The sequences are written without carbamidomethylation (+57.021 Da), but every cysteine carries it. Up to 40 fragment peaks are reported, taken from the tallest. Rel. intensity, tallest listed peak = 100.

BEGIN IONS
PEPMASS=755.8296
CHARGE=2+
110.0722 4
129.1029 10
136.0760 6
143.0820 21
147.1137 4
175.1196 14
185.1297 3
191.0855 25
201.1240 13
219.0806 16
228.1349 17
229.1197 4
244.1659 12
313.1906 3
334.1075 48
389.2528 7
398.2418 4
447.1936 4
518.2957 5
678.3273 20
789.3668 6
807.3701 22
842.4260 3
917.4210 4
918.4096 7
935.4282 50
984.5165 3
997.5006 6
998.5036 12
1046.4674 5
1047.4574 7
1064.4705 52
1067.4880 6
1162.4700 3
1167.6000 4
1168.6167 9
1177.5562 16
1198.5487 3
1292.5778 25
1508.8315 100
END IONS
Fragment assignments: {"y1": 175.1196, "a2": 191.0855, "internal DL-CO": 201.1240, "b2": 219.0806, "internal DL": 229.1197, "b3": 334.1075, "y3": 389.2528, "b4": 447.1936, "y4": 518.2957, "y5": 678.3273, "y6-H2O": 789.3668, "y6": 807.3701, "y7-H2O": 917.4210, "y7-NH3": 918.4096, "y7": 935.4282, "y8-H2O": 1046.4674, "y8": 1064.4705, "y9": 1177.5562, "y10": 1292.5778}
Best candidate: SMDLEQECETLR [almost certain, 99%]
Modified residues: only the fixed ones
Chemical formula: C59H99N17O25S2
Calculated monoisotopic mass: 1509.6439 Da
Bonds covered: 9 of 11

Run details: The sample was sourced from Enterobacter cloacae. The sample: strain: ATCC 23355; material: cell lysate; extract: streptavidin enrichment of click-labelled proteins. Enzyme: trypsin. Instrument | Q Exactive Plus. Fragments with a clear isotope pattern were recalculated as singly charged ions.